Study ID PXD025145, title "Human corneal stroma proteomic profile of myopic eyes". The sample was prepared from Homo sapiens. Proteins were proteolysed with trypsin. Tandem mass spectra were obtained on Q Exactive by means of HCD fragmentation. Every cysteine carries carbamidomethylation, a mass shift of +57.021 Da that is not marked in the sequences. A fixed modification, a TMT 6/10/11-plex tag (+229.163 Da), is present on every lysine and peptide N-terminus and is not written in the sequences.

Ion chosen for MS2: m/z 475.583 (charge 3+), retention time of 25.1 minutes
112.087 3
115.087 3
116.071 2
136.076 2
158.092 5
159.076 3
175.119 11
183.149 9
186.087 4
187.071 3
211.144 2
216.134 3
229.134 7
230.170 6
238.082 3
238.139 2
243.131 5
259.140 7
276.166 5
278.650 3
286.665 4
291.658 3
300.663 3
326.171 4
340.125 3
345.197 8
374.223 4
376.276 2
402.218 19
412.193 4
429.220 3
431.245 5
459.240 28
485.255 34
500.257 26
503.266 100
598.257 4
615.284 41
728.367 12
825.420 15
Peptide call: DGTPPIDAH(ox)TR
Confidence: 0.90
Molecular formula: C57[13C]4H98N17[15N]O21; Intensity explained: 81%; Cleavages seen: 10 of 10; Protein: Transforming growth factor-beta-induced protein ig-h3 (TGFBI, Q15582); Protein positions: 422-432; Species: Homo sapiens; Residues the ladder does not order: none
Matched peaks: 175.119 is y1+ +R, 276.166 is y2+ +T, 429.220 is y3+ +H(ox), 500.257 is y4+ +A, 615.284 is y5+ +D, 728.367 is y6+ +I, 825.420 is y7+ +P, 345.197 is b1+ +D, 402.218 is b2+ +G, 503.266 is b3+ +T, 158.092 is y1-NH3+, 259.140 is y2-NH3+, 412.193 is y3-NH3+, 598.257 is y5-NH3+, 485.255 is b3-H2O+, 374.223 is a2+, 159.076 is int. GT, 183.149 is int. PI-CO, 187.071 is int. DA, 211.144 is int. PI, 326.171 is int. PID, 340.125 is int. DAH(ox), 112.087 is imm(R-NH3), 230.170 is tag ion